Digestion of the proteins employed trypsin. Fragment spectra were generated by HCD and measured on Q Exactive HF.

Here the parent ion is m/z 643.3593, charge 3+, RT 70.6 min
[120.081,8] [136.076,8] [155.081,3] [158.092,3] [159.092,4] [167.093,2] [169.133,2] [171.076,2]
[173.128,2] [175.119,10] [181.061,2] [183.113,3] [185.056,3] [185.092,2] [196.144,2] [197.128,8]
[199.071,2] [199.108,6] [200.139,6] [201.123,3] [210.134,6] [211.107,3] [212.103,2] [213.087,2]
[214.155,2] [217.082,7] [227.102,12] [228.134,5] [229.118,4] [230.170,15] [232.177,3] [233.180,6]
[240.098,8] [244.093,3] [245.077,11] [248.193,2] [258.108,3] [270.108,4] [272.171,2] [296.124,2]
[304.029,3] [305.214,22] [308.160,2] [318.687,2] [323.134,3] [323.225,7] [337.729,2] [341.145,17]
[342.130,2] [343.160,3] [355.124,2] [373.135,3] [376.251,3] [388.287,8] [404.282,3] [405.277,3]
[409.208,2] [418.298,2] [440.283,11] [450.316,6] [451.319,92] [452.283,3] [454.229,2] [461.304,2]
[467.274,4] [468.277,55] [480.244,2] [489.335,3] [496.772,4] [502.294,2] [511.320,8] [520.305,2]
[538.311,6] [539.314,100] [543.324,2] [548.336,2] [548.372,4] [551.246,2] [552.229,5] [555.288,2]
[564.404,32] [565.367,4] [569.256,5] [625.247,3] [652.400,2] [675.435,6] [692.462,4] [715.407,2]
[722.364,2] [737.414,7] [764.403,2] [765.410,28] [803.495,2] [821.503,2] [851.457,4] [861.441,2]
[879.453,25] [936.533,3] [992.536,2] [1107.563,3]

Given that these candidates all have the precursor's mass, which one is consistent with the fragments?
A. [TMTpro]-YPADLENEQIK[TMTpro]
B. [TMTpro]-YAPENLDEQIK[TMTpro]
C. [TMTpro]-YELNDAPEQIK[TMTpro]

Answer: B

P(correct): 0.99
Annotation: immonium Y = 136.076 | int. PE-CO = 199.108 | int. NL-CO = 200.139 | int. LD-CO = 201.123 | int. DE-CO = 217.082 | int. PE = 227.102 | int. NL = 228.134 | int. LD = 229.118 | int. EQ-H2O = 240.098 | int. EN = 244.093 | int. DE = 245.077 | int. EQ = 258.108 | whole tag = 305.214 | int. PEN-H2O = 323.134 | int. PEN = 341.145 | int. NLD = 343.160 | int. DEQ-H2O = 355.124 | int. DEQ = 373.135 | a1 = 440.283 | y1 = 451.319 | int. PENL = 454.229 | b1 = 468.277 | a2 = 511.320 | b2 = 539.314 | y2 = 564.404 | int. PENLD = 569.256 | y3-NH3 = 675.435 | y3 = 692.462 | a4 = 737.414 | b4 = 765.410 | y4-H2O = 803.495 | y4 = 821.503 | a5 = 851.457 | b5-H2O = 861.441 | b5 = 879.453 | y5 = 936.533 | b6 = 992.536 | b7 = 1107.563